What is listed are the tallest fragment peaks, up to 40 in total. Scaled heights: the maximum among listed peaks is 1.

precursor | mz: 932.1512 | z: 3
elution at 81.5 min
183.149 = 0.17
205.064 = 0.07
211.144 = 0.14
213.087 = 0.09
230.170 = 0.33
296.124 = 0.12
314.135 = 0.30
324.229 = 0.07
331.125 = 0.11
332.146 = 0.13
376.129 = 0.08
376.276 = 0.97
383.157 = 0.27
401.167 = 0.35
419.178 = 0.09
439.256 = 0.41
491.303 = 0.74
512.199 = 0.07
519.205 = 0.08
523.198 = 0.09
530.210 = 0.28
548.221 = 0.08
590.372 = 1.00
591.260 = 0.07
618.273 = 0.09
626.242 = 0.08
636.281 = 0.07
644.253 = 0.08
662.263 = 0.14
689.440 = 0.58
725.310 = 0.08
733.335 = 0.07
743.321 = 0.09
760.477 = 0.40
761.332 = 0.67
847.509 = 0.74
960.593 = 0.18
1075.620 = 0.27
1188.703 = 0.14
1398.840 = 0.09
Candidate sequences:
#1 (+42.01)-TSTSENVLFGM(+15.99)GNPLLDISAVVDK(+229.16) (confident)
Mods: acetylation on the N-terminus, oxidation on M11 and a TMT 6/10/11-plex tag on K24; Elemental formula: C119[13C]4H201N28[15N]O42S; Calculated monoisotopic mass: 2793.4309 Da; Precursor mass error: +0.3 ppm; Matched intensity: 90%; Bonds covered: 15 of 23; Species: Mus musculus; Order not shown by the fragments: T1-T3, L8-N13, P14-L15
Annotated peaks: 183.149: int(PL-CO), 205.064: int(GM(+15.99)), 211.144: int(PL), 213.087: b2-H2O, 230.170: tag ion, 314.135: b3-H2O, 324.229: int(PLL), 331.125: int(SEN), 332.146: b3, 376.129: int(GM(+15.99)GN), 376.276: y1, 401.167: b4-H2O, 419.178: b4, 439.256: int(PLLD), 491.303: y2, 530.210: b5-H2O, 548.221: b5, 590.372: y3, 644.253: b6-H2O, 662.263: b6, 689.440: y4, 733.335: a7, 743.321: b7-H2O, 760.477: y5, 761.332: b7, 847.509: y6, 960.593: y7, 1075.620: y8, 1188.703: y9, 1398.840: y11

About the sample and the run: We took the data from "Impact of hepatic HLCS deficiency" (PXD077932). Species sampled: Mus musculus. Sample details: run type: fraction series; material: liver; genotype: Hlcs floxed; time: 24 h fasted; tmt mix: eGFP-injected control and iCre-injected Hlcs liver knockout; fraction: 7. The proteins underwent trypsin digestion. Instrument: Orbitrap Fusion Lumos, HCD.